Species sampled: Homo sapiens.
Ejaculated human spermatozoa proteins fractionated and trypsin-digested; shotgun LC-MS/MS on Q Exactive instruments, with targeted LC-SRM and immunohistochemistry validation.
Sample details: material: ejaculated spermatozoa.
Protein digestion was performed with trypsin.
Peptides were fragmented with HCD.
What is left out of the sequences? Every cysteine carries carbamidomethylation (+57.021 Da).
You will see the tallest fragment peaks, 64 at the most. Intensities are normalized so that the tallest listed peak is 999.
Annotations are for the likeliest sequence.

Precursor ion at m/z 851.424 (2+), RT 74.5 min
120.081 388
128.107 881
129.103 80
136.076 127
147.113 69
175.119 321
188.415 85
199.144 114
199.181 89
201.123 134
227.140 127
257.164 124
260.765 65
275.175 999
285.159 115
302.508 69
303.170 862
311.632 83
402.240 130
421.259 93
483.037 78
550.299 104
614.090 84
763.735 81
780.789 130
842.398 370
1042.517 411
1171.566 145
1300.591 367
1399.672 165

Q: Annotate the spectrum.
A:
immonium F: 120.081
a1: 128.107
immonium Y: 136.076
y1: 175.119
int SI: 201.123
y2-NH3: 257.164
a2: 275.175
b2-H2O: 285.159
b2: 303.170
b3: 402.240
y3: 421.259
y4: 550.299
y6: 842.398
y8: 1042.517
y9: 1171.566
y10: 1300.591
y11: 1399.672

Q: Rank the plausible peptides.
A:
#1 [+42.0106]-IFVEESIYEEFVR - 99%

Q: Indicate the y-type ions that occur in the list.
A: y1, y3, y4, y6, y8, y9, y10 and y11.

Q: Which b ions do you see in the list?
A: b2 and b3.

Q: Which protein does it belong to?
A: Retinal dehydrogenase 2 (ALDH1A2, O94788), residues 326 to 338.